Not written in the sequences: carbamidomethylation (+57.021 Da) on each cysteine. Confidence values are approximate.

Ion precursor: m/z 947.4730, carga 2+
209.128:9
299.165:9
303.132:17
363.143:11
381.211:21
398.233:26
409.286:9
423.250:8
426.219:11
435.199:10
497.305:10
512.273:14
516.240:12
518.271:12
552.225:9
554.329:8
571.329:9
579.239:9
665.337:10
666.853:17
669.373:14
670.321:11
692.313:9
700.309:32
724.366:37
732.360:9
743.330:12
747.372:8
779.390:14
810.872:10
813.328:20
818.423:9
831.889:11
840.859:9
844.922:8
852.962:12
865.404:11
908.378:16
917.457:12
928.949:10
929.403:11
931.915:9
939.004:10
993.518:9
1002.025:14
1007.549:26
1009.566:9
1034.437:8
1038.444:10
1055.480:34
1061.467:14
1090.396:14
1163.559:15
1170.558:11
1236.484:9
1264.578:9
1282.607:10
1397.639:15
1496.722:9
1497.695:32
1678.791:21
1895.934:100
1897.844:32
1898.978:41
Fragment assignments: 435.199 (y3), 1055.480 (y8), 1282.607 (y10), 1397.639 (y11), 1496.722 (y12), 398.233 (b4), 497.305 (b5), 1038.444 (y8-17), 1264.578 (y10-18), 381.211 (b4-17)
Shortlist:
1) GQLVVDNLEINTYQCK | 75%
2) another sequence or form | 25%

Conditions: Sampled organism(s): Mus musculus. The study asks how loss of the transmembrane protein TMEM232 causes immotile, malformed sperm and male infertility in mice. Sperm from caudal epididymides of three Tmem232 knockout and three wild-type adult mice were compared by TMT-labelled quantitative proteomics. Recorded for this sample: material: sperm from caudal epididymis; time: 8 weeks old; multiplexed genotypes: Tmem232 knockout and wild type. The proteins were cleaved with trypsin. Spectra were acquired on timsTOF Pro. Where isotope peaks gave a fragment's charge, it was converted to its singly charged m/z.